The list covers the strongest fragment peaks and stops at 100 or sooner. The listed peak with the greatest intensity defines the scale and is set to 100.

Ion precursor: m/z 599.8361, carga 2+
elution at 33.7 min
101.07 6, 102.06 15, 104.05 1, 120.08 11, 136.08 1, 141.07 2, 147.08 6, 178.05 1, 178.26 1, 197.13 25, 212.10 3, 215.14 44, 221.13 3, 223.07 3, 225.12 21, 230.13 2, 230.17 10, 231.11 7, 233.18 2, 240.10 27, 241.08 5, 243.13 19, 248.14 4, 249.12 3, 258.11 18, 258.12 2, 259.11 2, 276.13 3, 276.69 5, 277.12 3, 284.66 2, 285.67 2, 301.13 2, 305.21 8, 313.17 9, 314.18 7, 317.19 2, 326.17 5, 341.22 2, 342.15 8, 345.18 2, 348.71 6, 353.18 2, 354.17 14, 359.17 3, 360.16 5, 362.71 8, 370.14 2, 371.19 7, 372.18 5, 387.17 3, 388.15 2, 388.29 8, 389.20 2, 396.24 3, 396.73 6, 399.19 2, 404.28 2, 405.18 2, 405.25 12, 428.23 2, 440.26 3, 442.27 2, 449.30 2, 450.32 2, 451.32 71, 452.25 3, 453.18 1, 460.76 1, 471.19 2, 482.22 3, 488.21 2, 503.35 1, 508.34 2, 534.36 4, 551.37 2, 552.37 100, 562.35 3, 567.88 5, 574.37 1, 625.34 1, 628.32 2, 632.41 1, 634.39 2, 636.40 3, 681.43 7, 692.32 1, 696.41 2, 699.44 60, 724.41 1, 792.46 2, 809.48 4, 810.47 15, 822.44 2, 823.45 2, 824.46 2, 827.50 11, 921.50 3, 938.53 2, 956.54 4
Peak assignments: y1 +K(+304.21) 451.32 | y2 +T 552.37 | y3 +F 699.44 | y4 +Q 827.50 | y5 +E 956.54 | b2 +EL 243.13 | b3 +E 372.18 | y2-H2O 534.36 | y3-H2O 681.43 | y4-H2O 809.48 | y4-NH3 810.47 | y4-H2O²⁺ 405.25 | y5-H2O 938.53 | b2-H2O 225.12 | b3-H2O 354.17 | b4-H2O 482.22 | a1 102.06 | a2 215.14 | FT-CO internal 221.13 | FT-H2O internal 231.11 | EQ-H2O internal 240.10 | QF-CO internal 248.14 | FT internal 249.12 | EQ internal 258.11 | QF internal 276.13 | LEQ-H2O internal 353.18 | LEQ internal 371.19 | EQF-H2O internal 387.17 | EQF internal 405.18 | Imm-Q 101.07 | Imm-F 120.08 | cleaved tag 305.21
Putative peptide: ELEQFTK(+304.21)
Estimated confidence: secure
Runners-up: -
Modified residues: a TMTpro tag on K7 | Elemental formula: C48[13C]7H88N10[15N]2O17 | Theoretical neutral mass: 1197.6566 Da | Precursor error: +0.9 ppm | Backbone bonds with an ion: 5 of 6 | Protein match: NADH dehydrogenase [ubiquinone] 1 beta subcomplex subunit 10 (Ndufb10, Q9DCS9) | Protein positions: 128-134 | Organism: Mus musculus | Precursor neutral mass: 1197.658 Da

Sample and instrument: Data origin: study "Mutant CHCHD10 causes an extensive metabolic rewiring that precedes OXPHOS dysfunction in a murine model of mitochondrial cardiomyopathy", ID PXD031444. Taxon: Mus musculus. Sample conditions: material: heart. Digest: trypsin. Instrument: Orbitrap Fusion Lumos; fragmentation: HCD.